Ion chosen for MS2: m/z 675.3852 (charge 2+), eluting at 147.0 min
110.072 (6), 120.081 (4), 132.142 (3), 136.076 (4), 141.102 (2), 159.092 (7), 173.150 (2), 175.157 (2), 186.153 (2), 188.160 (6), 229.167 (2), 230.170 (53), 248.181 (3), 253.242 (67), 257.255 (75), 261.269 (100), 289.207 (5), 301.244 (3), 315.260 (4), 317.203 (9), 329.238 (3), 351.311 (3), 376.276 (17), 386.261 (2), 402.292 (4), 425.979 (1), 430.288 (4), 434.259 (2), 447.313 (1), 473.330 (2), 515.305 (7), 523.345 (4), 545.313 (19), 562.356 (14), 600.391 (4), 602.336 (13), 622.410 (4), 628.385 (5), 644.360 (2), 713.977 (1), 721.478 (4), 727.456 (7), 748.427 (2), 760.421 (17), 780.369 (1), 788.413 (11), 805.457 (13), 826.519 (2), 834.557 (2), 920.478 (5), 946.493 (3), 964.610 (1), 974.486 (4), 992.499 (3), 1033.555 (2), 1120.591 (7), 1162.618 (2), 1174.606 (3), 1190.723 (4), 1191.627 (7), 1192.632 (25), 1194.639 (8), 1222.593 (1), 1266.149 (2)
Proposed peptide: [TMT6plex]-SIDGWWK[TMT6plex] - 99%
Chemical formula: C59[13C]8H98N12[15N]2O15
Calculated mass: 1348.7545 Da
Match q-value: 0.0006
Species: Mytilus galloprovincialis
Marked peaks:
  159.092 imm(W)
  230.170 cleaved tag
  289.207 a1
  317.203 b1
  376.276 y1
  402.292 a2
  430.288 b2
  545.313 b3
  562.356 y2
  602.336 b4
  748.427 y3
  760.421 a5
  788.413 b5
  805.457 y4
  920.478 y5
  946.493 a6
  974.486 b6

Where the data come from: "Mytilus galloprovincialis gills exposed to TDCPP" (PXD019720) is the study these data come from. Species sampled: Mytilus galloprovincialis. Sample conditions: run type: fraction series; material: gills; mixed conditions: control, solvent control (acetone) and TDCPP 10 µg/L at 7 and 28 days; extract: high pH reversed-phase peptide fraction; fraction: fraction 7. Cleaved with trypsin. Tandem mass spectra were obtained on LTQ Orbitrap Elite.